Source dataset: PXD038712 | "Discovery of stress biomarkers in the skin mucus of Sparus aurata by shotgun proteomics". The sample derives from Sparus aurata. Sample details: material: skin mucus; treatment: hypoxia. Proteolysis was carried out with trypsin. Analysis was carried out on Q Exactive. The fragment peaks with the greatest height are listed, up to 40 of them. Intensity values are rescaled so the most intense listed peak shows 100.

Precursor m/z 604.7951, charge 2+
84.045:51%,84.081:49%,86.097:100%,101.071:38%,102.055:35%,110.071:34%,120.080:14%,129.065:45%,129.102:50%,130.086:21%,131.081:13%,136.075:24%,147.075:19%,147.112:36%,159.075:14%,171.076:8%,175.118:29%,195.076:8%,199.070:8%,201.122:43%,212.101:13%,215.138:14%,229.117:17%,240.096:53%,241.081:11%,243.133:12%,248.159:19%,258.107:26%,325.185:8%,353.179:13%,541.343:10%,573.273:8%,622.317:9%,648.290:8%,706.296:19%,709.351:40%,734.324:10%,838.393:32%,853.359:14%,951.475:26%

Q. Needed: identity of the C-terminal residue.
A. Lysine, K.

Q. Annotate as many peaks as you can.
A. 147.11 [y1 +K], 248.16 [y2 +T], 622.32 [y5 +C(+57.02)TI], 709.35 [y6 +S], 838.39 [y7 +E], 951.48 [y8 +L], 258.11 [b2 +EQ], 129.10 [y1-H2O], 130.09 [y1-NH3], 240.10 [b2-H2O], 241.08 [b2-NH3], 353.18 [b3-H2O], 102.06 [a1], 215.14 [internal TI], 243.13 [internal LE], 84.05 [Imm-E-H2O], 84.08 [Imm-K-NH3], 86.10 [Imm-L/I], 101.07 [Imm-Q]

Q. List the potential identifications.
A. EQLESC(+57.02)TITK
Reliability: secure

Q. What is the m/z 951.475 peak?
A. The ion y8 accounts for m/z 951.475: the last 8 residues (LESCTITK), charge 1+.

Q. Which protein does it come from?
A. Ephrin-B2a (EFNB2, A0A671XSN4), residues 81 to 90.

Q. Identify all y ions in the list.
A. y1, y2, y5, y6, y7 and y8.

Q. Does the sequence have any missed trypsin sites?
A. There are none.